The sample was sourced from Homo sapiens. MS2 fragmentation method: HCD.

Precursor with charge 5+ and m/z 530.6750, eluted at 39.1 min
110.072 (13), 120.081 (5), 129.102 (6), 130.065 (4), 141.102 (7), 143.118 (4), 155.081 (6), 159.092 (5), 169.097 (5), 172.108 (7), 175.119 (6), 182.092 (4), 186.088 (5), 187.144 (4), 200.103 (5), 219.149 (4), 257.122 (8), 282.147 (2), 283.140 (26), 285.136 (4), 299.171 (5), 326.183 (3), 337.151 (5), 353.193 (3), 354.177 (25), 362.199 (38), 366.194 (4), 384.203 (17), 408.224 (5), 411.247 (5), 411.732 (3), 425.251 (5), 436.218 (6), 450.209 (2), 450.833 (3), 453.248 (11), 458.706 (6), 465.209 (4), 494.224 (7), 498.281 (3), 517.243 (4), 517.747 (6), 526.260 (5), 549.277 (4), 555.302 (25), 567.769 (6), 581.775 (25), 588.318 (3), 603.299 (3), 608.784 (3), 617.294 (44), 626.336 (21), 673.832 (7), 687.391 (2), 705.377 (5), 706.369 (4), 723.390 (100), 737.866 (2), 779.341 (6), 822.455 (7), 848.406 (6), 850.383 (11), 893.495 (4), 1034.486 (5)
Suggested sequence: VFHPTHEWQALQPGQAVPAGSHVR (prob. 99%)
Elemental formula: C120H177N37O32
Cleavages seen: 15 of 23
Organism: Homo sapiens
Neutral mass: 2648.339 Da
Fragment ions: 110.072 immonium H | 120.081 immonium F | 141.102 internal PA-CO | 155.081 internal PG | 159.092 immonium W | 169.097 internal PA | 172.108 internal QA-CO | 175.119 y1 | 186.088 internal GQ | 200.103 internal QA | 219.149 a2 | 257.122 internal GQA | 283.140 internal QPG | 285.136 internal FH | 299.171 internal QAV | 353.193 y7-H2O²⁺ | 354.177 internal PGQA | 362.199 y7²⁺ | 366.194 b3-H2O | 384.203 b3 | 411.247 y3 | 411.732 y8²⁺ | 450.209 internal PAGSH | 453.248 internal PGQAV | 465.209 internal PTHE | 498.281 y4 | 517.747 b8²⁺ | 549.277 internal PAGSHV | 555.302 y5 | 581.775 b9²⁺ | 588.318 y12²⁺ | 608.784 b10-NH3²⁺ | 617.294 b10²⁺ | 626.336 y6 | 673.832 b11²⁺ | 705.377 y7-H2O | 706.369 y7-NH3 | 723.390 y7 | 737.866 b12²⁺ | 822.455 y8 | 848.406 b7 | 893.495 y9 | 1034.486 b8